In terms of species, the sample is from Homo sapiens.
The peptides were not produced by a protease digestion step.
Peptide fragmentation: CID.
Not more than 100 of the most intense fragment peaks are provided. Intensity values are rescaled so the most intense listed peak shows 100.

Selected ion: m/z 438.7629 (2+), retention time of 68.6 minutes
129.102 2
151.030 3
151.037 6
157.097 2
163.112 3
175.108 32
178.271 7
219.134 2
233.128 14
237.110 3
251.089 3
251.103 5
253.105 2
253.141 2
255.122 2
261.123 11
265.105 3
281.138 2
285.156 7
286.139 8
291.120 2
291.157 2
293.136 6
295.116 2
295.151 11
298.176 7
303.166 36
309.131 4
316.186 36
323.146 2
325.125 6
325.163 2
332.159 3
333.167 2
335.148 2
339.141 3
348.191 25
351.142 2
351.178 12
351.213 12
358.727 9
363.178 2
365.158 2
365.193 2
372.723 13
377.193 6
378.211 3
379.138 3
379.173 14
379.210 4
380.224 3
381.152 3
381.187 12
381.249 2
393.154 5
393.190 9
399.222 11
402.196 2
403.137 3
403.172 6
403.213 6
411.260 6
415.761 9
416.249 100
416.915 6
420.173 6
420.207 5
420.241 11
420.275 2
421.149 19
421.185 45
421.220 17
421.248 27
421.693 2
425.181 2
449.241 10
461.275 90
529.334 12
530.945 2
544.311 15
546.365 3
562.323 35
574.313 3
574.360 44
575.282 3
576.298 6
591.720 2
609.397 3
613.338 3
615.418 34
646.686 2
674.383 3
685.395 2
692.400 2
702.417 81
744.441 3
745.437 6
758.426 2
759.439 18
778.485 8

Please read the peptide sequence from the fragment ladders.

The neutral mass of the precursor (m/z 438.7629, 2+) is 875.511 Da.

y series, reading in from the C-terminus, initial value water plus a proton (19.018):
y 175.108: +156.090 = possibly R, or G + V (order not shown)
y 303.166: +128.058 = Q
y 416.249: +113.083 = L/I
y 529.334: +113.085 = L/I
y 692.400: +163.066 = Y
Last y ion to MH+: 184.12 = possibly A + L/I (order not shown)

Beginning at a proton (1.007), read the b ions from the N-terminus:
b 348.191: +347.184 = a gap of unknown composition
b 461.275: +113.084 = L/I
b 574.360: +113.085 = L/I
b 702.417: +128.057 = Q
b 759.439: +57.022 = G
Subtracting water and the last b ion from MH+: 99.07 = V

From these steps alone: [184.12 Da]YLLQGV. L stands for leucine or isoleucine, which have the same mass.

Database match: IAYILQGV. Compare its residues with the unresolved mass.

The gap of 184.12 is IA, calculated 184.121.
The peptide's calculated mass is 875.512 Da.

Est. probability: 99%
Peak assignments: 175.108 [y2] | 303.166 [y3] | 416.249 [y4] | 529.334 [y5] | 692.400 [y6] | 348.191 [b3] | 461.275 [b4] | 574.360 [b5] | 702.417 [b6] | 759.439 [b7] | 157.097 [y2-18] | 285.156 [y3-18] | 286.139 [y3-17] | 399.222 [y4-17] | 685.395 [b6-17] | 546.365 [a5]